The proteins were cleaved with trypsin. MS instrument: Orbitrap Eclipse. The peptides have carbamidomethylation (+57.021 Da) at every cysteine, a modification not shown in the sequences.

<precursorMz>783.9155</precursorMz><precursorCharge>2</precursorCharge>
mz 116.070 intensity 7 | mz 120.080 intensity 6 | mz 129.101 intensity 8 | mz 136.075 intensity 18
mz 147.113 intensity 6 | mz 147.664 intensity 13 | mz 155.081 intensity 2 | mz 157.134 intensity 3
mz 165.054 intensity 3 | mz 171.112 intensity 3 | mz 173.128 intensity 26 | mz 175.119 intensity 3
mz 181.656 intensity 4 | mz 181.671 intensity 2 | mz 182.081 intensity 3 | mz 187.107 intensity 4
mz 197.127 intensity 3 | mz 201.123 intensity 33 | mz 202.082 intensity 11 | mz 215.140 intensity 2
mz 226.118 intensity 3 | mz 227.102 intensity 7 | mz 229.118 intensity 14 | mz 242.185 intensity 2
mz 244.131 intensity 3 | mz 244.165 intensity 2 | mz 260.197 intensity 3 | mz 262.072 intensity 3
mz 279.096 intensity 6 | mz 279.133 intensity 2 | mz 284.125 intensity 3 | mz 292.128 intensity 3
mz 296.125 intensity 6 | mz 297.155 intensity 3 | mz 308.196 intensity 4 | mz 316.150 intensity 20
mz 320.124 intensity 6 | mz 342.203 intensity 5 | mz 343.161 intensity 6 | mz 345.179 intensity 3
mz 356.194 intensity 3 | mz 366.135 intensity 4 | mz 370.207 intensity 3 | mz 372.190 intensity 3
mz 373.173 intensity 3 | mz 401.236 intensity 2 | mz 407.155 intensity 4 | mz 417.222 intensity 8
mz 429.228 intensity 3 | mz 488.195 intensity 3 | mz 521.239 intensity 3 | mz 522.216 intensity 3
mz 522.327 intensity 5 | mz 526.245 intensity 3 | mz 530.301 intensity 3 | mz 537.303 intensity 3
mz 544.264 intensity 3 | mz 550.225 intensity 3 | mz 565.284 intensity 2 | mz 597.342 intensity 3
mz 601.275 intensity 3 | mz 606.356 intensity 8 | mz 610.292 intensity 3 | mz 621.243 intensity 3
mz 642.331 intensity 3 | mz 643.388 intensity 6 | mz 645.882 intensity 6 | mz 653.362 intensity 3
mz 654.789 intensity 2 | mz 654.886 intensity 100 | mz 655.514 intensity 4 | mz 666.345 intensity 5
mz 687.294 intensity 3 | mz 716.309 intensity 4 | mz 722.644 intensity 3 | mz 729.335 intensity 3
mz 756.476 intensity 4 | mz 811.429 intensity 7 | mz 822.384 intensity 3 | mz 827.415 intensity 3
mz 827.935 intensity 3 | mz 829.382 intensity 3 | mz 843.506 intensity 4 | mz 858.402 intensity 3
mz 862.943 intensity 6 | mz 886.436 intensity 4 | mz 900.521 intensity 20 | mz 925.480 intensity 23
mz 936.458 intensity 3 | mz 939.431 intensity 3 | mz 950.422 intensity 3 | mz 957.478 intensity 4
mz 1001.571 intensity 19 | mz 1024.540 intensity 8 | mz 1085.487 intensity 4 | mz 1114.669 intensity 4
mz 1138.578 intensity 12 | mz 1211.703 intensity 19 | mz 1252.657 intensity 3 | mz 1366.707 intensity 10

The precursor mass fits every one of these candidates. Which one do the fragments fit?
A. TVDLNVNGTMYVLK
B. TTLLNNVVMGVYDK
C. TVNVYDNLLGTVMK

TVDLNVNGTMYVLK, choice A.

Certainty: very high, 99%
Assignments: y1 = 147.113, y2 = 260.197, y4 = 522.327, y5 = 653.362, y7 = 811.429, y8 = 925.480, y9 = 1024.540, y10 = 1138.578, y12 = 1366.707, b2 = 201.123, b3 = 316.150, b4 = 429.228, y1-H2O = 129.101, y2-H2O = 242.185, b5-NH3 = 526.245, a2 = 173.128, a4 = 401.236, int DLN = 343.161, immonium Y = 136.075